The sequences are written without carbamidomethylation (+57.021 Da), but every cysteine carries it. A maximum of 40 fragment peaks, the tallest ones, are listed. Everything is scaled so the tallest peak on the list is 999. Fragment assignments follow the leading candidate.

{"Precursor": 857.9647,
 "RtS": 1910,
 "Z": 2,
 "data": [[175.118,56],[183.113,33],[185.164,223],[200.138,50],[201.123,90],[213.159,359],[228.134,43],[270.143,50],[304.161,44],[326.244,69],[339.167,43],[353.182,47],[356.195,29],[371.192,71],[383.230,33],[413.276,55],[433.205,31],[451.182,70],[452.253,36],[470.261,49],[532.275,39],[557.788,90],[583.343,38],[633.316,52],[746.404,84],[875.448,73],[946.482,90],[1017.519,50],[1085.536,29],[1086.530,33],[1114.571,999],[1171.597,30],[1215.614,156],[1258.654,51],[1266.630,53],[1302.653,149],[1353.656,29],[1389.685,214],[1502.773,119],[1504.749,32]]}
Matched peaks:
175.118 → y1 +R
304.161 → y2 +E
433.205 → y3 +E
532.275 → y4 +V
633.316 → y5 +T
746.404 → y6 +L
875.448 → y7 +E
946.482 → y8 +A
1017.519 → y9 +A
1114.571 → y10 +P
557.788 → y10(2+)
1215.614 → y11 +T
1302.653 → y12 +S
1389.685 → y13 +S
1502.773 → y14 +L
213.159 → b2 +LV
326.244 → b3 +L
413.276 → b4 +S
583.343 → b6-18
185.164 → a2
183.113 → int. LS-18
201.123 → int. LS
270.143 → int. TPA
Ranked matches:
1. LVLSSTPAAELTVEER (prob. 0.99)
Modifications: none | Molecular formula: C74H127N19O27 | Theoretical neutral mass: 1713.9149 Da | Explained intensity: 81% | Cleavages seen: 14 of 15 | Observed mass: 1713.915 Da | Order not shown by the fragments: L1-V2

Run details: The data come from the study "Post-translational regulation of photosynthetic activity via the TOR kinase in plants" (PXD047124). Sample species: Nicotiana benthamiana. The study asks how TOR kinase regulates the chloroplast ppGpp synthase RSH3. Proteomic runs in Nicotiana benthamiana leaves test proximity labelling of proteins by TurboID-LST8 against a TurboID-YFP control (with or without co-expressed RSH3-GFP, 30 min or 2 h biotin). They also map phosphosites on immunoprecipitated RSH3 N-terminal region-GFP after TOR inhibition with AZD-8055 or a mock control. Recorded for this sample: material: leaf; treatment: biotin labelling; time: 2 h; extract: streptavidin enrichment of biotinylated proteins. Digested with trypsin. Measured on Q Exactive (HCD).